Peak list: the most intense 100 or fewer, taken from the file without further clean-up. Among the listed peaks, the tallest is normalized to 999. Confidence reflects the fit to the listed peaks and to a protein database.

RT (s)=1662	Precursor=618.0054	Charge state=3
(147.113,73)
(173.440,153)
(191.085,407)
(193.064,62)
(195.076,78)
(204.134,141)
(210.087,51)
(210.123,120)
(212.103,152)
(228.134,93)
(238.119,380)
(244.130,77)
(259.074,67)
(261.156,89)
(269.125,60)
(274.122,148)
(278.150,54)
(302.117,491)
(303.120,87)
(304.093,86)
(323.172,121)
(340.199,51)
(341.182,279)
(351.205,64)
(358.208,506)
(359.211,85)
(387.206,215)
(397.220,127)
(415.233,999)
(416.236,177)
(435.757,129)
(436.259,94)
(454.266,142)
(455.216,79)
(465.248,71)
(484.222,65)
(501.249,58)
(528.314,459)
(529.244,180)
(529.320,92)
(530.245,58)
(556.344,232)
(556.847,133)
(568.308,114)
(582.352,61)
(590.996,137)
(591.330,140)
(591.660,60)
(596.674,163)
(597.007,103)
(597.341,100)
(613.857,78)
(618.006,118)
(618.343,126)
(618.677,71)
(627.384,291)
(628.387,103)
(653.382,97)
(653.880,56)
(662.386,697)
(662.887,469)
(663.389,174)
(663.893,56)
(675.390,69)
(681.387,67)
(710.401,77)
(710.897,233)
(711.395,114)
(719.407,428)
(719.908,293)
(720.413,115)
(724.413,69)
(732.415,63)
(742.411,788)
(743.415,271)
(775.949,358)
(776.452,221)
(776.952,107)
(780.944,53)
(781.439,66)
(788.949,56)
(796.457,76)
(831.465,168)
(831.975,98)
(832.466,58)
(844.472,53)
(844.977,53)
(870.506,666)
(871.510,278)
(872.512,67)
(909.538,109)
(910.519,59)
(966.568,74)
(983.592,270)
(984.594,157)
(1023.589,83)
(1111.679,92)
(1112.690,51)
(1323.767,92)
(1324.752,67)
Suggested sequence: (+26)-M(ox)QINPDKIKDVIGPGGK
Match probability: 85%
Monoisotopic mass: 1850.9924 Da | Explained intensity: 81% | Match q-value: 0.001 | From protein: Polyribonucleotide nucleotidyltransferase (pnp, Q18BI4) | Location: 560-576 | Taxon: Clostridioides difficile | Order taken from the database: M1-Q2
What each peak is: 147.113 is y1 | 204.134 is y2 | 261.156 is y3 | 358.208 is y4 | 415.233 is y5 | 528.314 is y6 | 627.384 is y7 | 742.411 is y8 | 870.506 is y9 | 435.757 is y9++ | 983.592 is y10 | 1111.679 is y11 | 556.344 is y11++ | 613.857 is y12++ | 1323.767 is y13 | 662.386 is y13++ | 719.407 is y14++ | 775.949 is y15++ | 302.117 is b2 | 529.244 is b4 | 244.130 is y3-NH3 | 340.199 is y4-H2O | 341.182 is y4-NH3 | 966.568 is y10-NH3 | 653.382 is y13-H2O++ | 710.897 is y14-NH3++ | 831.465 is y16-NH3++ | 238.119 is b2-CH4SO | 351.205 is b3-CH4SO | 465.248 is b4-CH4SO | 274.122 is a2 | 387.206 is a3 | 501.249 is a4 | 596.674 is prec-CH4SO+++ | 618.006 is prec+++ | 212.103 is internal NP | 228.134 is internal IN | 269.125 is internal GPGG | 454.266 is internal PDKI | 303.120 is b2 isotope | 359.211 is y4 isotope | 416.236 is y5 isotope | 436.259 is y9++ isotope | 529.320 is y6 isotope | 530.245 is b4 isotope | 556.847 is y11++ isotope | 597.007 is prec-CH4SO+++ isotope | 597.341 is prec-CH4SO+++ 2nd isotope | 618.343 is prec+++ isotope | 618.677 is prec+++ 2nd isotope | 628.387 is y7 isotope | 653.880 is y13-H2O++ isotope | 662.887 is y13++ isotope | 663.389 is y13++ 2nd isotope | 663.893 is y13++ 3rd isotope | 711.395 is y14-NH3++ isotope | 719.908 is y14++ isotope | 720.413 is y14++ 2nd isotope | 743.415 is y8 isotope | 776.452 is y15++ isotope | 776.952 is y15++ 2nd isotope | 871.510 is y9 isotope | 872.512 is y9 2nd isotope | 984.594 is y10 isotope | 1112.690 is y11 isotope

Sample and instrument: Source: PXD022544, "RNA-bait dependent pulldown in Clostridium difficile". Source organism: Clostridioides difficile 630. Experimental condition: strain: 630; material: cell lysate; extract: RNA-bait pull-down eluate (streptavidin beads). Enzyme used for proteolysis: trypsin. Instrument = Orbitrap Fusion; fragmentation = HCD.